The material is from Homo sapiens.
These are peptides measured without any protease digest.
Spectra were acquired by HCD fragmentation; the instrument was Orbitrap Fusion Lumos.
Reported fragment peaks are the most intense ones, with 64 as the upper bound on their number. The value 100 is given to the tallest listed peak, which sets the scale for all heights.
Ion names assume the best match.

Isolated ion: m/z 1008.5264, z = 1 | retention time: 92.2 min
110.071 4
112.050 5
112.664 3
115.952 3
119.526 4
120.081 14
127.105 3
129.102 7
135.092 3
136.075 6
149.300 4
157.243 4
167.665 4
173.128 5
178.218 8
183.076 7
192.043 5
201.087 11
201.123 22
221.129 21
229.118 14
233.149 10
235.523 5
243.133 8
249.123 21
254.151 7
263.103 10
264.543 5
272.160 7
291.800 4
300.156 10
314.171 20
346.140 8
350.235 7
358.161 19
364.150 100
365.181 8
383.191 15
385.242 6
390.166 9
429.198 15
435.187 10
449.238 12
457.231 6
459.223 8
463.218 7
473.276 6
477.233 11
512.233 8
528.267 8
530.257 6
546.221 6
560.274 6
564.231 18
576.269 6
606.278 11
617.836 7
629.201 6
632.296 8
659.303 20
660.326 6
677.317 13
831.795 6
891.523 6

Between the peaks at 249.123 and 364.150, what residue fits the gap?
Measured gap 115.027 versus residue mass 115.027: a match to aspartate (D).

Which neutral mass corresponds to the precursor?
1007.519 Da. Working: subtract the proton mass 1.00728 from the m/z, then multiply by 1.

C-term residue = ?
Leucine or isoleucine [L/I].

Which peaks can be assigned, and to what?
233.149 [y2 +TL]; 249.123 [b2 +TF]; 364.150 [b3 +D]; 477.233 [b4 +I]; 606.278 [b5 +E]; 677.317 [b6 +A]; 385.242 [y4-H2O]; 459.223 [b4-H2O]; 659.303 [b6-H2O]; 221.129 [a2]; 449.238 [a4]; 254.151 [int. AVT-H2O]; 272.160 [int. AVT]; 300.156 [int. EAV]; 314.171 [int. IEA]; 358.161 [int. DIE]; 429.198 [int. DIEA]; 120.081 [F immonium]

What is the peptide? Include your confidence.
1. TFDIEAVTL - 0.98

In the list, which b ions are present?
b2, b3, b4, b5 and b6.

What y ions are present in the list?
y2.

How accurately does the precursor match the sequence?
The computed m/z is 1008.5248; the error is therefore +1.6 ppm.